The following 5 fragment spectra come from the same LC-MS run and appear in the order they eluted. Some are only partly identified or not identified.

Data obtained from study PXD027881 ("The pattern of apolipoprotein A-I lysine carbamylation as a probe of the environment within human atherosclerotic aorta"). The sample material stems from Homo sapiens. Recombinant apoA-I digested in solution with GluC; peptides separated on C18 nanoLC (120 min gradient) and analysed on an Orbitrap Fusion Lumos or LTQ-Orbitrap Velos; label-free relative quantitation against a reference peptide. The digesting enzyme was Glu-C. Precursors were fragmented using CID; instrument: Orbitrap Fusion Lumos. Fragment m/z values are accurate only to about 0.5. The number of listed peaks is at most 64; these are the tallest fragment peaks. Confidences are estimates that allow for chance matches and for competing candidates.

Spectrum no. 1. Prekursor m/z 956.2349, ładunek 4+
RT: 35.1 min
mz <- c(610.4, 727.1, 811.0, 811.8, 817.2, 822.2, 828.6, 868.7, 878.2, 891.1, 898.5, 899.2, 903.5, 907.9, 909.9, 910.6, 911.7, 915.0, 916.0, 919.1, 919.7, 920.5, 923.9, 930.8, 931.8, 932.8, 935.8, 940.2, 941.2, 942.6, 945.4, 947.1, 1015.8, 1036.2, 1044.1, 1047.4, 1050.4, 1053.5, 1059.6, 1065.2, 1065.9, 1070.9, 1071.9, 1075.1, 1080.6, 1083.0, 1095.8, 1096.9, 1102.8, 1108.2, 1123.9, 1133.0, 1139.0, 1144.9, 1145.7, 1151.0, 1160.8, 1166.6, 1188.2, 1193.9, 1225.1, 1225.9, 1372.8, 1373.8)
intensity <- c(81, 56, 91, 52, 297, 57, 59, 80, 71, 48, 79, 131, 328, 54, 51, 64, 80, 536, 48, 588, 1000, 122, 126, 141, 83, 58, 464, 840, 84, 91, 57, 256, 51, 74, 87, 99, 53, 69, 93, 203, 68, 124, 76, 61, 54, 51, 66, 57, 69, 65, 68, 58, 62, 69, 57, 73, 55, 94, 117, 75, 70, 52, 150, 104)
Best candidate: LQEKLSPLGEEM[Oxidation]RDRARAHVDALRTHLAPYSDE selected as M+2 (likely)
What each peak is:
610.4: y5
817.2: b21+++ or y21+++
935.8: b16++
1047.4: b27+++
1095.8: b10
1096.9: b10 iso1
1372.8: y12
1373.8: y12 iso1

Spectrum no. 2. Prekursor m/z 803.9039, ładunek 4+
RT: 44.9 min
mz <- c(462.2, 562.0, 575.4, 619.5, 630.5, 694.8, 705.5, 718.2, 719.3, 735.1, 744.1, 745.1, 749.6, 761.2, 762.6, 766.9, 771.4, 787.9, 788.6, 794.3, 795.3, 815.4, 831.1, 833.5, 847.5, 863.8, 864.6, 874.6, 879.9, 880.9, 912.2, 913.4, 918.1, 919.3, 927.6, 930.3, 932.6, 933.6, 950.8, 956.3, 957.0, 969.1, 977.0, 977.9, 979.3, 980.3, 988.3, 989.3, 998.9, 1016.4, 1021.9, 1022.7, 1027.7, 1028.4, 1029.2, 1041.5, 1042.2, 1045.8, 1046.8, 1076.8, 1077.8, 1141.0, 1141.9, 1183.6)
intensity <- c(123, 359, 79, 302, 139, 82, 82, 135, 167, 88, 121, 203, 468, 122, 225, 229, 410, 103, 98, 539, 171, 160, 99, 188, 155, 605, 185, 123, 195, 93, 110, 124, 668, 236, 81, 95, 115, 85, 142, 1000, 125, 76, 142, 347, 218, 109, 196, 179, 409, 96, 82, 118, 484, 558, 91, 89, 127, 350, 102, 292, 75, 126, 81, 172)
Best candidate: MSKDLEEVKAKVQPYLDDFQKKWQEE selected as M+1 (probable)
Elemental formula: C144H223N35O46S
Monoisotopic mass: 3210.5907 Da
Bond coverage: 15 of 25
Order not fixed by the main ion series: A10-K11, P14-D17, F19-Q20, K22-E26
What each peak is:
462.2: b4
562.0: y8++
575.4: b5
619.5: y9++
630.5: b11++
719.3: y5
744.1: b13++
833.5: b7
847.5: y6
863.8: y13++
927.6: y14++
932.6: b8
933.6: b8 iso1
956.3: y23+++
977.0: y15++
988.3: b17++
998.9: y24+++
1027.7: y25+++
1045.8: b18++
1076.8: y17++

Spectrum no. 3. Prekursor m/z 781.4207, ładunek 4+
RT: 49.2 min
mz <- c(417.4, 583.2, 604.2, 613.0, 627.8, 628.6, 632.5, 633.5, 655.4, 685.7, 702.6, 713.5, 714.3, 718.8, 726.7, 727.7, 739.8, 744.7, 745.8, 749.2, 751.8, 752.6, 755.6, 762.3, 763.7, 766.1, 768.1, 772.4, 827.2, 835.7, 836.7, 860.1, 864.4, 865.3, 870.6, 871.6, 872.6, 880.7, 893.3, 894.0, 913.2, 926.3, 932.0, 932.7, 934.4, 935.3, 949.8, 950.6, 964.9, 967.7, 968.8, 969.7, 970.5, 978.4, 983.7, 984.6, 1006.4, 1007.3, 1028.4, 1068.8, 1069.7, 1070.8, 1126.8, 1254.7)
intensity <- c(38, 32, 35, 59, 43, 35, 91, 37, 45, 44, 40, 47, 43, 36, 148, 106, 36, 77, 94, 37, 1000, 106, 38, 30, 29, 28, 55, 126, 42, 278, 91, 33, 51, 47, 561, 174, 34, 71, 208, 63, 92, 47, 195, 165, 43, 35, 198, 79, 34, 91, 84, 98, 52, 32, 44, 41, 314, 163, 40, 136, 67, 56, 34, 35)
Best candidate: GSALGKQLN[Deamidated]LKLLDNWDSVTSTFSKLRE selected as M+1 (likely); or GSALGKQLNLKLLDN[Deamidated]WDSVTSTFSKLRE selected as M+1 (unlikely)
What each peak is (top candidate):
417.4: y3
613.0: b12++
632.5: y5
633.5: y5 iso1
751.8: y19+++
755.6: b8
835.7: y14++
870.6: b9
871.6: b9 iso1
880.7: y7
893.3: y15++
913.2: y23+++
932.0: y24+++
949.8: y16++
967.7: y8
983.7: b10
1006.4: y17++
1068.8: y9
1069.7: y9 iso1
1126.8: y19++

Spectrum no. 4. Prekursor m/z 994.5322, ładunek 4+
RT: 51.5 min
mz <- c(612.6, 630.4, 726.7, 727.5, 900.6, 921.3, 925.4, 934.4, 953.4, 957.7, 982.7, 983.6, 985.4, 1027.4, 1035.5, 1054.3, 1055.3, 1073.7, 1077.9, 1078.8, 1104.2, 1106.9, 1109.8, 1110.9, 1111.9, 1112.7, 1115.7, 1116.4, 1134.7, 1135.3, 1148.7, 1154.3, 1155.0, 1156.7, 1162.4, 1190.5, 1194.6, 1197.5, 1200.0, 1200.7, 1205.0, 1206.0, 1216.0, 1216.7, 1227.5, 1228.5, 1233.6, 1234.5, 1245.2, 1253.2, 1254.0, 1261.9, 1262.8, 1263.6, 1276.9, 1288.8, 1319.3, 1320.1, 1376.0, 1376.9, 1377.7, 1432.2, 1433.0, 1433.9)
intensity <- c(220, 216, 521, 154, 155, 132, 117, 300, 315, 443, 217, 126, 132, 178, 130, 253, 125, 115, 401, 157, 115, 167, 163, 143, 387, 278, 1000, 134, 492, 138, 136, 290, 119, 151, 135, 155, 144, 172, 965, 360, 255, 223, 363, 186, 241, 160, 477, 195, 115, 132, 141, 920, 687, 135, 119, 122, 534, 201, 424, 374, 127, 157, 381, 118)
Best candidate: GSALGKQLNLKLLDNWDSVTSTFSKLREQLGPVTQE selected as M+2 (confident)
Elemental formula: C175H286N48O57
Monoisotopic mass: 3972.0956 Da
Bond coverage: 18 of 35
Order not fixed by the main ion series: G1-L4, G5-K6, Q7-L10, S18-V19, T20-F23, K25-L26, R27-L30, P32-V33, Q35-E36
What each peak is:
612.6: b12++
630.4: y6
726.7: b14++
982.7: b10
983.6: b10 iso1
1027.4: b19++
1054.3: y19++
1077.9: b20++ or b29+++
1111.9: y20++
1115.7: b30+++
1134.7: b31+++
1154.3: y30+++
1156.7: y10
1200.0: b33+++
1205.0: y21++
1216.0: y32+++
1233.6: b34+++
1245.2: b23++
1261.9: y22++
1288.8: b24++
1319.3: y23++
1376.0: y24++
1432.2: y25++

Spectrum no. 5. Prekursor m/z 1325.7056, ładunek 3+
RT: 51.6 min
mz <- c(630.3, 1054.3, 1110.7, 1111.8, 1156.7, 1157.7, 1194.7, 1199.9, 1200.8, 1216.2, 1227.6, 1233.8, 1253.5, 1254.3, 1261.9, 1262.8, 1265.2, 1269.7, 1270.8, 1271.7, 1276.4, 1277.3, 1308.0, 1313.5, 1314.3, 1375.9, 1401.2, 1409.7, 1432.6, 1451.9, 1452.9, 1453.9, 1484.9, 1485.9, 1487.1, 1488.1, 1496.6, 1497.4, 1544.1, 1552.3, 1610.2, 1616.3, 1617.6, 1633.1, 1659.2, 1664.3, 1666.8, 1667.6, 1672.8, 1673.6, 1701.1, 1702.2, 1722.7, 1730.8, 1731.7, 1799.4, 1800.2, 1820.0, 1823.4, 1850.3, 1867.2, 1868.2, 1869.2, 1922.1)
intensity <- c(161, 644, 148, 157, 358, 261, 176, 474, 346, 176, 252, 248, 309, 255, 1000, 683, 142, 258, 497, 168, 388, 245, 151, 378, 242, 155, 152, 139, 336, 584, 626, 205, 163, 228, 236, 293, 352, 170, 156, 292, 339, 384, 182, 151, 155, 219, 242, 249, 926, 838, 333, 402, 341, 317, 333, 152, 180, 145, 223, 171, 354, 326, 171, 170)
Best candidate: GSALGKQLNLKLLDN[Deamidated]WDSVTSTFSKLREQLGPVTQE selected as M+1 (possible); or GSALGKQLNLKLLDNWDSVTSTFSKLREQ[Deamidated]LGPVTQE selected as M+1 (unlikely); or GSALGKQLN[Deamidated]LKLLDNWDSVTSTFSKLREQLGPVTQE selected as M+1 (unlikely)
What each peak is (top candidate):
630.3: y6
1054.3: y19++
1110.7: b11
1111.8: y20++ or y29+++
1156.7: y10
1157.7: y10 iso1
1216.2: y32+++
1233.8: b34+++
1261.9: y22++
1269.7: y11
1409.7: b26++
1432.6: y25++
1451.9: b14
1452.9: b14 iso1
1484.9: y13
1488.1: b27++ or y26-H2O++
1496.6: y26++
1552.3: b28++
1610.2: y28++
1616.3: b29++
1664.3: b30-H2O++
1672.8: b30++
1730.8: y30++
1799.4: b33++
1820.0: y16
1823.4: y32++
1850.3: b34++